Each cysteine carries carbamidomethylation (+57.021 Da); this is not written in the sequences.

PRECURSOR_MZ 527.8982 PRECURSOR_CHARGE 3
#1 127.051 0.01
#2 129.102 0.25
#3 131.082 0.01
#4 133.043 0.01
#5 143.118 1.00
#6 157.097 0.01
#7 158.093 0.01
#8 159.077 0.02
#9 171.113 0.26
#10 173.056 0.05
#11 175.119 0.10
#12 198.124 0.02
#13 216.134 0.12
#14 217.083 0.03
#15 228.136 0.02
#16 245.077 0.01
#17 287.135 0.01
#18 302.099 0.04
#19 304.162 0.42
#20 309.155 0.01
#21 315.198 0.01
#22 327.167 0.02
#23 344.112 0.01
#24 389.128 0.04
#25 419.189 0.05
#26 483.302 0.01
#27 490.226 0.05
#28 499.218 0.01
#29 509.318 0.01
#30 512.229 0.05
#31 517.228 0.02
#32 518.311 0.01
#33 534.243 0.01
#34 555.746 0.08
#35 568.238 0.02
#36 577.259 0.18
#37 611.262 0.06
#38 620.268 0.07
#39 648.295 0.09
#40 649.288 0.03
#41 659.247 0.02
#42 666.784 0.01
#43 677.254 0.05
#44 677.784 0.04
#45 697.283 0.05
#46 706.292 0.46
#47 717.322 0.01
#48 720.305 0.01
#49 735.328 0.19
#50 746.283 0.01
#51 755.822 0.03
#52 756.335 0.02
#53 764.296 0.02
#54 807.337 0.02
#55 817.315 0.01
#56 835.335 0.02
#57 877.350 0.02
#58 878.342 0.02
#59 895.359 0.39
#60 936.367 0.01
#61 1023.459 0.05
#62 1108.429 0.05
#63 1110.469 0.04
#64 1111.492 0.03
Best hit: AVGDESKCSASADER (prob. 0.99)
PTMs: only the fixed ones; Chemical formula: C60H100N20O28S; Precursor mass error: -0.6 ppm; Matched intensity: 89%; Measured neutral mass: 1580.673 Da; Stretches of unproven order: none
Labelled peaks:
y1	175.119
y2	304.162
y3	419.189
y4	490.226
y5	577.259
y6	648.295
y7	735.328
y8	895.359
y9	1023.459
y9²⁺	512.229
y10²⁺	555.746
y11²⁺	620.268
y12²⁺	677.784
y13²⁺	706.292
y14²⁺	755.822
b2	171.113
b3	228.136
y1-NH3	158.093
y2-NH3	287.135
y7-H2O	717.322
y8-H2O	877.350
y11-H2O²⁺	611.262
y13-H2O²⁺	697.283
a2	143.118
internal VG-CO	129.102
internal SA-CO	131.082
internal VG	157.097
internal SA	159.077
internal GD	173.056
internal SK-H2O	198.124
internal SK	216.134
internal ES	217.083
internal DE	245.077
internal GDE	302.099
internal GDES	389.128
imm C(cam)	133.043

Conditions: Organism(s): Dicentrarchus labrax. Experimental condition: material: blood serum. The protease here was trypsin. Tandem mass spectra were obtained on Orbitrap Exploris 480.